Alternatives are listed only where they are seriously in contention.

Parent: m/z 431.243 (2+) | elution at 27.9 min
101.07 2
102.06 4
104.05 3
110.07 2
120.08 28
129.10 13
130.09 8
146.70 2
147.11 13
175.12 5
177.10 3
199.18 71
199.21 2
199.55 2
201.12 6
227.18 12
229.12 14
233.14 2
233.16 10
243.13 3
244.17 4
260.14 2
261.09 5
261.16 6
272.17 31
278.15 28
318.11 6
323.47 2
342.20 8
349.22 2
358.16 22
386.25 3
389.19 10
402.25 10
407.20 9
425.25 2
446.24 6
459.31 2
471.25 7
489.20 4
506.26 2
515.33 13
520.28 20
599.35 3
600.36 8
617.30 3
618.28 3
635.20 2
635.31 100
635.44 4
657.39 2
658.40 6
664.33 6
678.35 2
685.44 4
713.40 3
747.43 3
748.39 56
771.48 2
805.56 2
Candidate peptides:
#1 LLDLEMK 99%
Modifications: none
Chemical formula: C38H68N8O12S
Theoretical neutral mass: 860.4677 Da
Share of listed intensity explained: 68%
Cleavages seen: 6 of 6
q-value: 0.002
Neutral mass: 860.471 Da
Peaks accounted for: E immonium at 102.06 | M immonium at 104.05 | y1-18 at 129.10 | y1-17 at 130.09 | y1 at 147.11 | a2 at 199.18 | internal LD-28 at 201.12 | b2 at 227.18 | internal LD at 229.12 | internal LE at 243.13 | y2-18 at 260.14 | internal EM at 261.09 | y2 at 278.15 | b3 at 342.20 | internal DLE at 358.16 | y3-18 at 389.19 | y3 at 407.20 | internal LDLE at 471.25 | y4 at 520.28 | y5-18 at 617.30 | y5-17 at 618.28 | y5 at 635.31 | y6 at 748.39

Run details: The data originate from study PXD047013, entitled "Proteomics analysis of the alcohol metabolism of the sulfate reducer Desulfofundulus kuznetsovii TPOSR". The biological material was derived from Desulfofundulus sp. TPOSR. Sample conditions: strain: TPOSR (DSM 110707); genome: GCF_011393055.1; material: cells; treatment: lactate (20 mM) as electron donor; time: mid-exponential phase. Enzymatic digestion was performed using trypsin. Recorded with HCD fragmentation (instrument: Orbitrap Exploris 480).